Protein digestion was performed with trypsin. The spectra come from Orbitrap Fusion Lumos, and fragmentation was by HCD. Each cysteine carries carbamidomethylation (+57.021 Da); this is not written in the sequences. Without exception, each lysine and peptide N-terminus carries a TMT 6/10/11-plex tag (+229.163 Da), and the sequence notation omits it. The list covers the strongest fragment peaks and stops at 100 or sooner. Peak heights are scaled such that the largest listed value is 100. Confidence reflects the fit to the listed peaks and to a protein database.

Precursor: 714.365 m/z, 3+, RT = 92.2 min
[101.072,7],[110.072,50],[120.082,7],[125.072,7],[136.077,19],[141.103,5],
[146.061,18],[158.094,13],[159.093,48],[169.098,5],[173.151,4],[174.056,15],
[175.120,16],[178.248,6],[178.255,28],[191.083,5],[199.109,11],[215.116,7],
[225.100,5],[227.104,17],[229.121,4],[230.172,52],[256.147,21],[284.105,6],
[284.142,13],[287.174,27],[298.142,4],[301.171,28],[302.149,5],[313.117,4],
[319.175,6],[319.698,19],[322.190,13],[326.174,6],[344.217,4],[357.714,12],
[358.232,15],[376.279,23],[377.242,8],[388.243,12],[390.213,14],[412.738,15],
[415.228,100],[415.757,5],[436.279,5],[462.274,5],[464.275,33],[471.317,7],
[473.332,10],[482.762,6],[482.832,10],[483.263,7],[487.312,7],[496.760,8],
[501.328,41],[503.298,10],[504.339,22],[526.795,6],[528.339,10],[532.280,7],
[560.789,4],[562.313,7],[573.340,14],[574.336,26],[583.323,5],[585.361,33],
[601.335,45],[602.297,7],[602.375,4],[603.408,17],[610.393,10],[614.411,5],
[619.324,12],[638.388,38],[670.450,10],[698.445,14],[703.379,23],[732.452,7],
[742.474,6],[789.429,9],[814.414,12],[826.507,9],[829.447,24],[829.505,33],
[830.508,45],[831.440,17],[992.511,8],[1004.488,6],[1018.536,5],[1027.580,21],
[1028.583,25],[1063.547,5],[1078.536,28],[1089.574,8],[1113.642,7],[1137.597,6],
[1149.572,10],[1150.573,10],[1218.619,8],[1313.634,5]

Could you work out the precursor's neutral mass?
M = (m/z − 1.00728) × 3 = 2140.073 Da.

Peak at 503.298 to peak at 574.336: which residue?
The residue mass of alanine (A) is 71.037, which matches the gap of 71.038.

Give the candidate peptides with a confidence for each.
FSHLDYAGW[Trp->Kynurenin]QEALASGR
Match probability: 90%

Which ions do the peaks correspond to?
{"immonium Q": 101.072, "immonium H": 110.072, "immonium F": 120.082, "immonium Y": 136.077, "y1-NH3": 158.094, "immonium W": 159.093, "y1": 175.120, "y2-NH3": 215.116, "int(SH)": 225.100, "int(LD)": 229.121, "whole tag": 230.172, "b3++": 301.171, "y3-NH3": 302.149, "y3": 319.175, "b4++": 357.714, "b1": 377.242, "y4": 390.213, "b5++": 415.228, "a2": 436.279, "b2": 464.275, "b6++": 496.760, "y5": 503.298, "b7++": 532.280, "b8++": 560.789, "a3": 573.340, "y6": 574.336, "b3-H2O": 583.323, "b3": 601.335, "y7": 703.379, "y8-NH3": 814.414, "b5": 829.447, "y8": 831.440, "b6": 992.511, "y9-NH3": 1004.488, "b7": 1063.547, "y10": 1078.536, "y11": 1149.572, "y11 M+1": 1150.573}

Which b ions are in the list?
b1, b2, b3, b4, b5, b6, b7 and b8.

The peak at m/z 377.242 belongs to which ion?
m/z 377.242: b1, the first residue (F), charge 1+.